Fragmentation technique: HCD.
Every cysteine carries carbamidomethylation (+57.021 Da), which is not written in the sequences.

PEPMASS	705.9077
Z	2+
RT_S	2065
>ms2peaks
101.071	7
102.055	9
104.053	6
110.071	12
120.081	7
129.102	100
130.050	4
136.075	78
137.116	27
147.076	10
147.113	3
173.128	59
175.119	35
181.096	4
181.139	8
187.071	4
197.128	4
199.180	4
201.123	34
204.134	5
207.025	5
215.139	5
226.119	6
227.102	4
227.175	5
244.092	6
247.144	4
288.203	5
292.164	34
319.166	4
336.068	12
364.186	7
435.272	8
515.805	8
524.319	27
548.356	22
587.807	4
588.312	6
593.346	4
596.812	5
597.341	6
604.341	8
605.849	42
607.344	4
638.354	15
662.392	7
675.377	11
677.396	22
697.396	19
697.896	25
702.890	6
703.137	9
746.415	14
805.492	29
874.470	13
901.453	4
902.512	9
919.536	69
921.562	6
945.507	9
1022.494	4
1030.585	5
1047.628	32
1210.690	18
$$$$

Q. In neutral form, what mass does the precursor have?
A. Multiplying (m/z − 1.00728) by 2 gives a neutral mass of 1409.801 Da.

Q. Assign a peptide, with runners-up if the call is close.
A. SLYKNKEIFLR
Posterior probability: 99%
Other contenders: none in contention

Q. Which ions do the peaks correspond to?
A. 175.119 (y1) | 288.203 (y2) | 435.272 (y3) | 548.356 (y4) | 677.396 (y5) | 805.492 (y6) | 919.536 (y7) | 1047.628 (y8) | 524.319 (y8(2+)) | 1210.690 (y9) | 605.849 (y9(2+)) | 662.392 (y10(2+)) | 201.123 (b2) | 364.186 (b3) | 902.512 (y7-NH3) | 515.805 (y8-NH3(2+)) | 597.341 (y9-NH3(2+)) | 588.312 (b5-H2O) | 173.128 (a2) | 697.396 (prec-NH3(2+)) | 292.164 (internal YK) | 102.055 (Imm-E) | 120.081 (Imm-F) | 136.075 (Imm-Y) | 697.896 (prec-NH3(2+) M+1)

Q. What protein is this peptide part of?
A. Endoplasmin (HSP90B1, P14625), residues 92 to 102.

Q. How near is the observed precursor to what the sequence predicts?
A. Compared with the calculated m/z (705.9088), the error amounts to -1.6 ppm.